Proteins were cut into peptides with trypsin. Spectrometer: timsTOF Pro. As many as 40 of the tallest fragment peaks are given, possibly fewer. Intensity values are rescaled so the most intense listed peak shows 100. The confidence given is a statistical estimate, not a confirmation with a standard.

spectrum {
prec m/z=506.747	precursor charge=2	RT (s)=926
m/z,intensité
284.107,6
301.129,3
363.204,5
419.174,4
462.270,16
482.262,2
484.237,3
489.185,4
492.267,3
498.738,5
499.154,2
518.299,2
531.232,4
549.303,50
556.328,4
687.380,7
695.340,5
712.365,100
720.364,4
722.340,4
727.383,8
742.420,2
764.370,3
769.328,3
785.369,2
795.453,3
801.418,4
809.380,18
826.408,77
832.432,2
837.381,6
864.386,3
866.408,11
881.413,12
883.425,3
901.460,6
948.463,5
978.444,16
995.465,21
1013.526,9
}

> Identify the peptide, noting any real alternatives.
#1 WNYSVSTR: almost certain

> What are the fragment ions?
{"284.107": "b2-17", "301.129": "b2", "363.204": "y3", "462.270": "y4", "549.303": "y5", "695.340": "y6-17", "712.365": "y6", "809.380": "y7-17", "826.408": "y7"}

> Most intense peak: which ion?
Peak at m/z 712.365, assigned y6: the last 6 residues (YSVSTR), charge 1+.

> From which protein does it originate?
phospholipase D (AM588_10011372, A0A0W8DJ17), residues 718 to 725; number of other genes with the same peptide: 2.